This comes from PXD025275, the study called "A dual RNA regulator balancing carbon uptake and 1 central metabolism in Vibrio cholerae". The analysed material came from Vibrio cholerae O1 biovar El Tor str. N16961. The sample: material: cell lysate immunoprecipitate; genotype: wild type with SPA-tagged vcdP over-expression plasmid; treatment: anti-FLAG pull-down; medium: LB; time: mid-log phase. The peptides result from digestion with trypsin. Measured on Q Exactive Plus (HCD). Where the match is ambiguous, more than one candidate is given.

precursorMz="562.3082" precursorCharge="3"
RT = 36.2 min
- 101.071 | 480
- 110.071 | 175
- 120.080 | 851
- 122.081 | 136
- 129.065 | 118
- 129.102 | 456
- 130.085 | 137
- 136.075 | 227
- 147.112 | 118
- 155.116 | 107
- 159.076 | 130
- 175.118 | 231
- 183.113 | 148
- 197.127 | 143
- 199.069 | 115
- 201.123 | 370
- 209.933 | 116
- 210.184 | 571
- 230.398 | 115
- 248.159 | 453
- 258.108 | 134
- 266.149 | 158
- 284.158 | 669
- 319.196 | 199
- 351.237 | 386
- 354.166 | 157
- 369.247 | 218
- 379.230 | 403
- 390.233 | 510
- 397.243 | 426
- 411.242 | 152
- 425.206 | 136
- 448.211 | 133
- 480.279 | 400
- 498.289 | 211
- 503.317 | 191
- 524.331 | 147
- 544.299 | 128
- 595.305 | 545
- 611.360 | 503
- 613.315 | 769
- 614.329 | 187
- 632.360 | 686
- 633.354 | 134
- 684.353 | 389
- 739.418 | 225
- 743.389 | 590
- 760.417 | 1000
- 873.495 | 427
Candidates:
1) (+26.02)-VGTITDAQIQEIAATK (confidence 0.90)
Error: -0.9 ppm | Matched intensity: 65% | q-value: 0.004 | Species: Vibrio cholerae | Neutral mass: 1683.903 Da
Peak labels:
* 101.071 = immonium Q
* 129.102 = y1-H2O
* 130.085 = y1-NH3
* 147.112 = y1
* 155.116 = a2
* 159.076 = internal GT
* 183.113 = b2
* 248.159 = y2
* 258.108 = internal QE
* 266.149 = b3-H2O
* 284.158 = b3
* 319.196 = y3
* 369.247 = a4
* 379.230 = b4-H2O
* 390.233 = y4
* 397.243 = b4
* 480.279 = b5-H2O
* 498.289 = b5
* 503.317 = y5
* 595.305 = b6-H2O
* 613.315 = b6
* 632.360 = y6
* 684.353 = b7
* 743.389 = y7-NH3
* 760.417 = y7
* 873.495 = y8